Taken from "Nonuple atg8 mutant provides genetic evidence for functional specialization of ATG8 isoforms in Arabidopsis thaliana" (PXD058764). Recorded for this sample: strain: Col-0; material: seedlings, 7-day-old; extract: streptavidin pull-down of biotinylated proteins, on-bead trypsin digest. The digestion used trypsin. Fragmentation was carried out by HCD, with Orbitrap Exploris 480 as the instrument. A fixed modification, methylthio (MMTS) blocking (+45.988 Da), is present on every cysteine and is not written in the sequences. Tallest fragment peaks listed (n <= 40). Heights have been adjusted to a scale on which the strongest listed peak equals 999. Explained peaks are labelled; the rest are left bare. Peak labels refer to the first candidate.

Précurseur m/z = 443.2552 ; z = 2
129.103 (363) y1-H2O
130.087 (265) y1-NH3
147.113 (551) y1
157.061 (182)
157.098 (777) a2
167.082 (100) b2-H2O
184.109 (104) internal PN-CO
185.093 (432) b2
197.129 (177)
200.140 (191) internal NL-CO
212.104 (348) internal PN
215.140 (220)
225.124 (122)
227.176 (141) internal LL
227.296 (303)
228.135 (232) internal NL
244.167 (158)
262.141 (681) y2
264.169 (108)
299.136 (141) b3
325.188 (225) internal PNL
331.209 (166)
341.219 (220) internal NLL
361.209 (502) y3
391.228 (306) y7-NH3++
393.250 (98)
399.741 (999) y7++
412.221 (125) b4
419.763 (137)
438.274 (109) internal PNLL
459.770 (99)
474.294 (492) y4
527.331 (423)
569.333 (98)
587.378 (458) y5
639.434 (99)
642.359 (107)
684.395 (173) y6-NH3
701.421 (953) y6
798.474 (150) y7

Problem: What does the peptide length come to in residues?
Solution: Number of residues: 8.

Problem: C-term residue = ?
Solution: K, that is, lysine.

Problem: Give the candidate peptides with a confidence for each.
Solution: SPNLLVDK, probability 0.99

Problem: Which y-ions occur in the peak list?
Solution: y1, y2, y3, y4, y5, y6 and y7.

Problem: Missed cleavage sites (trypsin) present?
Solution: None were missed.

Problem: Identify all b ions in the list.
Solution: b2, b3 and b4.

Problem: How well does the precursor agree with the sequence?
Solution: Theoretical m/z = 443.2556, thus error = -1.0 ppm.